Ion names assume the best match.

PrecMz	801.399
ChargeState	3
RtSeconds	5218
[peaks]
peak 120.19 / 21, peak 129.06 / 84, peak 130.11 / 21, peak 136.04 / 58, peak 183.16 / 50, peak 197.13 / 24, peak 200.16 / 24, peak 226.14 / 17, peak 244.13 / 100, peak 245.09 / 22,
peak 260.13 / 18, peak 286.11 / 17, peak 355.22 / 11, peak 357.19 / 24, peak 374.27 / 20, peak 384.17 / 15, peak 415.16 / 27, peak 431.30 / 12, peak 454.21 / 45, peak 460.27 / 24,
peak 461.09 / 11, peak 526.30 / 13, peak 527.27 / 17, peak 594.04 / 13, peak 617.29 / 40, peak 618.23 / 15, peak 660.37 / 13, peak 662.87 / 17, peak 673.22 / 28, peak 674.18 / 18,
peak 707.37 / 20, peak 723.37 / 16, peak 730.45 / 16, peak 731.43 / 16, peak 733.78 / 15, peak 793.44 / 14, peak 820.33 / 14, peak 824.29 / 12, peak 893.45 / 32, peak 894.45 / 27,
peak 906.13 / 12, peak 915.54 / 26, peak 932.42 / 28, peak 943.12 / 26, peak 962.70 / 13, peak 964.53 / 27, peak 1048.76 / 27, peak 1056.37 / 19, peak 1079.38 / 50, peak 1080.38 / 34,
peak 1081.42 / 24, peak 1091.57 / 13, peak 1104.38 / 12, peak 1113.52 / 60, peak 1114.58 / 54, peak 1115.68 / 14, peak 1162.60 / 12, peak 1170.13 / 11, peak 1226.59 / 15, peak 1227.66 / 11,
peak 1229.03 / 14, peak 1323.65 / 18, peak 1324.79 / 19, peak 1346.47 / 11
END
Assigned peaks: y2 at 244.13, y4 at 454.21, y5 at 617.29, y6 at 730.45, y7 at 893.45, y9 at 1113.52, y10 at 1226.59, y11 at 1323.65, y11²⁺ at 662.87, b2 at 260.13, b8 at 932.42, b9 at 1079.38, b12 at 1346.47, y1-H2O at 129.06, y2-H2O at 226.14, b5-H2O at 527.27, y3 or b3 at 357.19, imm Y at 136.04, y5 iso1 at 618.23, b9 iso1 at 1080.38, y10 iso1 at 1227.66, y11 iso1 at 1324.79
Top hit: MKPMGEEEFPIGYYLYPIPK, probability 0.99
PTMs: none
Chemical formula: C115H168N22O30S2
Backbone bonds with an ion: 11 of 19
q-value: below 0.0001
Order not fixed by the main ion series: M1-K2, P3-E8, P17-I18, P19-K20

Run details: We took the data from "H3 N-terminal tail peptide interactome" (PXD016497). Sample: Xenopus laevis. Cleaved with trypsin. The mass spectrometer used was Orbitrap Fusion, with HCD as the fragmentation method. The fragment scans are low resolution (about ±0.5 m/z).